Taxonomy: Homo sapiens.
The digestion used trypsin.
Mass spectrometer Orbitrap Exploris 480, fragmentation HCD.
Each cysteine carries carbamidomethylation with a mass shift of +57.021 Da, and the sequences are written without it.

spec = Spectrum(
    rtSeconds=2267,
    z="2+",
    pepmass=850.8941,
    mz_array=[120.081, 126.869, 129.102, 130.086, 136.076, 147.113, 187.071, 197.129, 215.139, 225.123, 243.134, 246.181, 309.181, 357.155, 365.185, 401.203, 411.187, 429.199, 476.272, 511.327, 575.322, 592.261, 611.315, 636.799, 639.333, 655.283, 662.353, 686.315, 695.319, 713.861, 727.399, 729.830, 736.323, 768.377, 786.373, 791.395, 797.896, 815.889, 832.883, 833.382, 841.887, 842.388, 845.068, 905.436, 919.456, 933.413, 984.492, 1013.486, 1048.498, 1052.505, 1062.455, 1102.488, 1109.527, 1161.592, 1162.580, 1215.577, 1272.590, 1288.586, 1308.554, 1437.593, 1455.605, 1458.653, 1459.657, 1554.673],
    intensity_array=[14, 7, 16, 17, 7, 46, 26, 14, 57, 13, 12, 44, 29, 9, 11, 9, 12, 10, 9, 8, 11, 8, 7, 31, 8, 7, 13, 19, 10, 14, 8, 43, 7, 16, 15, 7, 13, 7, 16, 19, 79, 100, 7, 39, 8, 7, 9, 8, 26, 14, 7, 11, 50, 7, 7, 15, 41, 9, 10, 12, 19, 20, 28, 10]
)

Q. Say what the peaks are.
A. 120.08 F immonium; 129.10 y1-18; 130.09 y1-17; 136.08 Y immonium; 147.11 y1; 187.07 int. GE; 215.14 a2; 225.12 b2-18; 243.13 b2; 246.18 y2; 401.20 a4; 411.19 b4-18; 429.20 b4; 476.27 y4; 592.26 b5; 636.80 y10(2+); 639.33 y5; 729.83 y12(2+); 768.38 y6; 786.37 y13(2+); 841.89 parent-18(2+); 842.39 parent-17(2+); 905.44 y7; 933.41 b8; 1052.51 y8; 1062.46 b9; 1109.53 y9; 1272.59 y10; 1308.55 b11-18; 1437.59 b12-18; 1455.61 b12; 1458.65 y12; 1459.66 y12 isotope; 1554.67 b13

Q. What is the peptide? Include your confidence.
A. ELGEYGFHEYTEVK
Probability: 0.99
Runners-up: n/a

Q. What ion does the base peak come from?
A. The peak at m/z 842.388 is assigned to parent-17(2+), which represents the whole peptide after loss of ammonia.